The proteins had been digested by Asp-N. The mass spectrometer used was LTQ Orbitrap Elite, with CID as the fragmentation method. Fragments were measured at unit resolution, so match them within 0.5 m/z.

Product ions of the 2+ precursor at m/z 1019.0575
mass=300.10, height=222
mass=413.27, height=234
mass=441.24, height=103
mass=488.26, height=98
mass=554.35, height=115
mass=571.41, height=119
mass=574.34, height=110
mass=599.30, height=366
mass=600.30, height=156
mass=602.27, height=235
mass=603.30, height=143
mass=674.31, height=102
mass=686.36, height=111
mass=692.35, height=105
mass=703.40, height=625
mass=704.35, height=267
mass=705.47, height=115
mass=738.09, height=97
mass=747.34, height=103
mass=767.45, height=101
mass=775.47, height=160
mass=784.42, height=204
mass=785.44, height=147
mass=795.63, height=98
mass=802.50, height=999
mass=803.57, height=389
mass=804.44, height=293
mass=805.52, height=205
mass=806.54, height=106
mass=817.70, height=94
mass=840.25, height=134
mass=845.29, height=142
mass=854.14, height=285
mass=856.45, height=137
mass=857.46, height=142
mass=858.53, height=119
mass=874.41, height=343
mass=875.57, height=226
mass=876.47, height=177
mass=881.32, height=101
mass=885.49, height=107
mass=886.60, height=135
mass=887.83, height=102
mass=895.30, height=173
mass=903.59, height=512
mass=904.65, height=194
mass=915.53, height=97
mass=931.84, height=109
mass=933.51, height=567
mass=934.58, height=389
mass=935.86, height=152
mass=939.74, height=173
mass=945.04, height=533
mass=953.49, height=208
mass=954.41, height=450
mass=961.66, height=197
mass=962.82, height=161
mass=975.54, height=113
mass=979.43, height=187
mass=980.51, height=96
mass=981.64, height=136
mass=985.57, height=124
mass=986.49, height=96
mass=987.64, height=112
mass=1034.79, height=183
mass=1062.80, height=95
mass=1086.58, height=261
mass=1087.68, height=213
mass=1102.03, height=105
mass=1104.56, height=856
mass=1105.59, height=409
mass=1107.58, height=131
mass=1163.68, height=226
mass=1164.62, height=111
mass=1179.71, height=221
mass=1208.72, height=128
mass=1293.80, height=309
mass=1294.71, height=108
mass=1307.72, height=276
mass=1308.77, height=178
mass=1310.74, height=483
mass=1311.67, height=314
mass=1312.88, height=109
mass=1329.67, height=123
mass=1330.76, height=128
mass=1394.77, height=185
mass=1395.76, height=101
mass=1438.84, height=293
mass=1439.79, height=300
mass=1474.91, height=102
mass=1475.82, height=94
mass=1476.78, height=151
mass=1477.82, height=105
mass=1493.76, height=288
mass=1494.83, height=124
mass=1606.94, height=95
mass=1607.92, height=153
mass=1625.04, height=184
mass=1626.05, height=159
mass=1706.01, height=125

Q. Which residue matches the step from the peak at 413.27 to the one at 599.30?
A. That is a gap of 186.03, so it matches tryptophan (W) (residue mass 186.08).

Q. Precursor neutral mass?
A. 2036.100 Da [(m/z − 1.00728) × 2].

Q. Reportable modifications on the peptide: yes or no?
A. None to report.

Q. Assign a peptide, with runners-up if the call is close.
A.
- DIALWKFETPKYNVTVI, 99%

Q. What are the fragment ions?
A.
b9+	1104.56
y8+	933.51
y11+	1310.74
b9+ isotope	1105.59
y8+ isotope	934.58
b5+	599.30
b7+	874.41
y11+ isotope	1311.67
y12+ isotope	1439.79
y12+	1438.84
b9-H2O+	1086.58
b4+	413.27
b7+ isotope	875.57
y10+	1163.68
b3+	300.10
b9-H2O+ isotope	1087.68
y16++	961.66
b5+ isotope	600.30
b7-NH3+	857.46
b7-H2O+	856.45
b11+ isotope	1330.76
b14+	1706.01
b8-H2O+	985.57
b11+	1329.67
a5+	571.41
a8+	975.54
y10+ isotope	1164.62
y8-H2O+	915.53
b13+ or y13-H2O+	1606.94